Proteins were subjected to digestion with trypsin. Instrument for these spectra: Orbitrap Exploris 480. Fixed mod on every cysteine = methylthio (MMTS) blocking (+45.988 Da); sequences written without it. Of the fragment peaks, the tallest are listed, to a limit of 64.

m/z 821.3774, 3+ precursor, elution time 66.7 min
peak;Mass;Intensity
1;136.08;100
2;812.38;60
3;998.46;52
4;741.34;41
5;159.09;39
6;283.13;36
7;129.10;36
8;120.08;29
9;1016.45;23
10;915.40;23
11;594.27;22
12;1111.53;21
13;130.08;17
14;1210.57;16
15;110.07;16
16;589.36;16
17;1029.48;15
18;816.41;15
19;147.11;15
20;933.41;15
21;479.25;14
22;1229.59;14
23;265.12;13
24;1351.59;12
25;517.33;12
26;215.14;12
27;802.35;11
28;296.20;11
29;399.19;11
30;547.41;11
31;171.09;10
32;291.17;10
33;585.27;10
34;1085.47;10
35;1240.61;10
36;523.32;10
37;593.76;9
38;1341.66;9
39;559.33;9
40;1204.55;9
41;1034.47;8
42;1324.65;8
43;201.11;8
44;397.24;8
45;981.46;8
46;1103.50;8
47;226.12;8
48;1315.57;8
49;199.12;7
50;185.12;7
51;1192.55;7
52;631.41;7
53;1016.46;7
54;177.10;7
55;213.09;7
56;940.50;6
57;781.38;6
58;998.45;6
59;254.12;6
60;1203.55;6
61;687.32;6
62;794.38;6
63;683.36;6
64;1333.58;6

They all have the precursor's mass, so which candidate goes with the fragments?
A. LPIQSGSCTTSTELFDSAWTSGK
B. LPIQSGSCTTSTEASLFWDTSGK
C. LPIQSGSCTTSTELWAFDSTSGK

Option C. b and y ions that find a matching peak: 10 for A, 10 for B and 14 for C.

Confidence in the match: confident, 99%
Peaks accounted for:
120.08: imm. F
147.11: y1
159.09: imm. W
291.17: y3
479.25: y5
594.27: y6
683.36: b7
741.34: y7
794.38: y8-H2O
812.38: y8
915.40: b9-H2O
933.41: b9
998.46: y9
1016.45: b10-H2O
1034.47: b10
1103.50: b11-H2O
1111.53: y10
1204.55: b12-H2O
1240.61: y11
1333.58: b13-H2O
1341.66: y12
1351.59: b13